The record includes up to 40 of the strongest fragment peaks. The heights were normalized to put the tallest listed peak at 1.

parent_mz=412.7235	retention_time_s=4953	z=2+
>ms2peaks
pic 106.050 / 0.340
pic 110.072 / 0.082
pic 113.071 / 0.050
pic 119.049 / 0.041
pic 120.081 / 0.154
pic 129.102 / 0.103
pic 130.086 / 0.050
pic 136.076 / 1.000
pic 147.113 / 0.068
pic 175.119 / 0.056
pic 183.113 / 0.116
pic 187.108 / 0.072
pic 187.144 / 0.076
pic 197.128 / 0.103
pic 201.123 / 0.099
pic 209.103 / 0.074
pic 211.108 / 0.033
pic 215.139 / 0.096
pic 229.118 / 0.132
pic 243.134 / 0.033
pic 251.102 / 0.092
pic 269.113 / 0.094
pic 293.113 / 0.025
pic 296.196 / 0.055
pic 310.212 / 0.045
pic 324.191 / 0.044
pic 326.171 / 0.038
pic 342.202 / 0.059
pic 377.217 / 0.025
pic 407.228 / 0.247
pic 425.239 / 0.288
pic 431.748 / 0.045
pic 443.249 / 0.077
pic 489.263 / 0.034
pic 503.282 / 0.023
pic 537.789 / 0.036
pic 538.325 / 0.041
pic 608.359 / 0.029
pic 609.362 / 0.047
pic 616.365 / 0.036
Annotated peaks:
106.050  y1+
269.113  y2+
229.118  b2+
342.202  b3+
443.249  b4+
251.102  y2-H2O+
211.108  b2-H2O+
324.191  b3-H2O+
425.239  b4-H2O+
538.325  b5-H2O+
201.123  a2+
187.144  int(IT-CO)
197.128  int(IT-H2O)
215.139  int(IT)
136.076  imm(Y)
ID: EVITIYS [almost certain]
Mods: none
Chemical formula: C38H61N7O13
Calculated mass: 823.4327 Da
Precursor mass error: -0.3 ppm
Intensity explained: 62%
Bonds covered: 5 of 6
Order taken from the database: E1-V2

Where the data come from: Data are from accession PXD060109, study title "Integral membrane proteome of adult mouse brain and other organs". The sample comes from Mus musculus. Sample details: genotype: wild type; material: forebrain; extract: integral membrane fraction (carbonate-extracted); time: adult. Enzyme: trypsin.